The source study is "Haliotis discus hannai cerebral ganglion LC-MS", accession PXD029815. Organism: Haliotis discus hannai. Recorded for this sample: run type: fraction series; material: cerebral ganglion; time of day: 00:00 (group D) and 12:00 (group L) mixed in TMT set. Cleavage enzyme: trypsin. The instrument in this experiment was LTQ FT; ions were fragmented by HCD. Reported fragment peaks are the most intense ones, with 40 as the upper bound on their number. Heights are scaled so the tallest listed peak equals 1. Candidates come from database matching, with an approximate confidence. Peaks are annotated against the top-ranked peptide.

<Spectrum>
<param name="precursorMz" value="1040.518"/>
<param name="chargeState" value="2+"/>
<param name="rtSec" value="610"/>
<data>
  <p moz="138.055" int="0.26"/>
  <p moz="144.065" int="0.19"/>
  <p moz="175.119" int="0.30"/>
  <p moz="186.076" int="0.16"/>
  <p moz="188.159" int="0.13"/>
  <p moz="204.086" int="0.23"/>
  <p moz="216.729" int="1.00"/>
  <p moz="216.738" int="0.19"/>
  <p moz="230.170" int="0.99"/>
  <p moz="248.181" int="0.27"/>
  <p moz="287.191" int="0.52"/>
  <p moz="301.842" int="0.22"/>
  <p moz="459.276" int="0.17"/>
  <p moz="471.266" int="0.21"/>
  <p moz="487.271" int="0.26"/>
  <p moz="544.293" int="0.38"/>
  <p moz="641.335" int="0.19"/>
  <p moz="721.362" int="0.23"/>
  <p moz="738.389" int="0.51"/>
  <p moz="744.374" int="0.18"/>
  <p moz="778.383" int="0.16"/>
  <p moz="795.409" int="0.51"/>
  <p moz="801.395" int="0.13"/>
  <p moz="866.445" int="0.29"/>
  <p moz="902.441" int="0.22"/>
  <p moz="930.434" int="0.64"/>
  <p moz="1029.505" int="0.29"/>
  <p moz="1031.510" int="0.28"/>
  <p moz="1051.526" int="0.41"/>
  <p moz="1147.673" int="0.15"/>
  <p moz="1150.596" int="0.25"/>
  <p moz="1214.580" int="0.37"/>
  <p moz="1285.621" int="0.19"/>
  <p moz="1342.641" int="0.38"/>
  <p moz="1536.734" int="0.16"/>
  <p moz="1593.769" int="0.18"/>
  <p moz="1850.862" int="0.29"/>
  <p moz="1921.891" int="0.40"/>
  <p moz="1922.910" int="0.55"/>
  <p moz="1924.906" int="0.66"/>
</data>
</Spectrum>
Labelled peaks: 175.119 y1, 471.266 y5, 641.335 y7, 738.389 y8, 795.409 y9, 866.445 y10, 1051.526 y12, 1150.596 y13, 1536.734 y17, 1593.769 y18, 287.191 b1, 487.271 b3, 544.293 b4, 744.374 b6, 801.395 b7, 930.434 b8, 1029.505 b9, 1214.580 b11, 1285.621 b12, 1342.641 b13, 721.362 y8-NH3, 778.383 y9-NH3, 459.276 a3, 902.441 a8, 1031.510 prec-H2O(2+), 230.170 cleaved tag
Peptide candidates:
  (tmt)-GP(ox)SGP(ox)SGEVGQAGPP(ox)GPAGAR 75%